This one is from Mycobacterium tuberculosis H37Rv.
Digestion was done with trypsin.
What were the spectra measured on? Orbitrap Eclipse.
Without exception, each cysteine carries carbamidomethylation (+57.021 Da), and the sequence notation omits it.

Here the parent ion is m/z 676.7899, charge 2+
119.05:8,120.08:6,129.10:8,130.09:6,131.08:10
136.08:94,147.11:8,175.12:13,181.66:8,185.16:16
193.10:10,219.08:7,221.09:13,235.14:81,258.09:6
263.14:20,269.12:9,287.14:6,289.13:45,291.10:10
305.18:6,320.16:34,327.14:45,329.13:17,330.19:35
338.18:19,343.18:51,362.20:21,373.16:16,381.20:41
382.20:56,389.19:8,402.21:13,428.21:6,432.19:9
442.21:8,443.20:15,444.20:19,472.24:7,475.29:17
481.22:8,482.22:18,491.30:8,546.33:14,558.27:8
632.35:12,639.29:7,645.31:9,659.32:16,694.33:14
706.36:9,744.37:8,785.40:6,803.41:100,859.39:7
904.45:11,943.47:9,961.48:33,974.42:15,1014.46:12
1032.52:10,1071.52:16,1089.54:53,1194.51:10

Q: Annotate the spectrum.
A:
y1 +R	175.12
y2 +Y	338.18
y4 +YG	558.27
y5 +S	645.31
y6 +V	744.37
y7 +D	859.39
y8 +D	974.42
y10 +GY	1194.51
a2	131.08
immonium Y	136.08

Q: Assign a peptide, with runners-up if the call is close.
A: SAGYDDVSYGYR
Estimated confidence: 0.99
Other candidates: none in contention
Probably mixed in: VYGAGTPCALGSAK, charge 2, m/z 676.34; its peaks: y1 147.11, b2 263.14, y3 305.18, b3 320.16, y4 362.20, y5 475.29, y6 546.33, y7 706.36, y8 803.41, y10 961.48, y11 1032.52, y12 1089.54